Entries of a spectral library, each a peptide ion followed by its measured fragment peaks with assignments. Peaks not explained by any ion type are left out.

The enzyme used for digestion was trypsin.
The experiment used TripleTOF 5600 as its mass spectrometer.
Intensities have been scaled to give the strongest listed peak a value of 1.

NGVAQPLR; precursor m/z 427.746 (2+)
144.078 / 0.09 [a2]
172.070 / 0.16 [b2]
175.121 / 0.09 [y1]
226.119 / 0.07 [int(QP)]
243.144 / 0.05 [a3]
254.115 / 0.09 [b3-NH3]
271.143 / 0.23 [b3]
368.233 / 0.20 [y3-NH3]
385.258 / 0.37 [y3]
567.325 / 0.05 [y5-NH3]
584.349 / 1.00 [y5]
683.419 / 0.11 [y6]
740.431 / 0.06 [y7]
Certainty: 99%